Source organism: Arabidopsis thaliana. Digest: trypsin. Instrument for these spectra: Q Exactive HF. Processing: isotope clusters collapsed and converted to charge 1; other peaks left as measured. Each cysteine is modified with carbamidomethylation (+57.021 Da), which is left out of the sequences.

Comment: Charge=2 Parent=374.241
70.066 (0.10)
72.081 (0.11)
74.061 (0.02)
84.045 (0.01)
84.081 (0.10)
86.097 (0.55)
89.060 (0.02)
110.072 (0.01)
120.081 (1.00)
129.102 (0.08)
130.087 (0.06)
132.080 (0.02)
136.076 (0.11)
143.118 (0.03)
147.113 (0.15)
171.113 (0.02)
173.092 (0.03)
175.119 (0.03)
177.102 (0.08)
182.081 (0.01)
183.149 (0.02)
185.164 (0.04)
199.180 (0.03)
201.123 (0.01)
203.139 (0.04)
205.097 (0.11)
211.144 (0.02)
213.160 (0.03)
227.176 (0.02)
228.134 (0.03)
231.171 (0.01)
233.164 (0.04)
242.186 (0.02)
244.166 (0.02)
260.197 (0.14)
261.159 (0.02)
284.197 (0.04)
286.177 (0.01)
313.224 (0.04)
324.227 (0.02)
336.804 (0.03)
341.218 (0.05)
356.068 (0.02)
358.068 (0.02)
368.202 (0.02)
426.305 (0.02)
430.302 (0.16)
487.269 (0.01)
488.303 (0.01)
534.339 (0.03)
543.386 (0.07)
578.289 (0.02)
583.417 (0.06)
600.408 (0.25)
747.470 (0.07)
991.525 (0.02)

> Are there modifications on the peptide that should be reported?
No modification to report.

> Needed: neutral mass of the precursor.
By the relation M = (m/z − 1.00728) × 2, M is 746.467 Da.

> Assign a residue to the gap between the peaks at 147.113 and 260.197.
The observed gap, 113.084, agrees with the residue mass of leucine or isoleucine (L/I), 113.084.

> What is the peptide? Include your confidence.
1) FGIGILK: 99%

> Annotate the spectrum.
120.081 → imm F
86.097 → imm L/I
600.408 → y6+
430.302 → y4+
147.113 → y1+
260.197 → y2+
205.097 → b2+
84.081 → imm K-NH3
129.102 → y1-H2O+
177.102 → a2+
543.386 → y5+
130.087 → y1-NH3+
341.218 → int(GIGI)
284.197 → int(IGI)
199.180 → int(IL-CO)
228.134 → int(GIG)
143.118 → int(GI-CO)
242.186 → y2-H2O+
171.113 → int(GI)
227.176 → int(IL)

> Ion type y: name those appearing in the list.
y1, y2, y4, y5 and y6.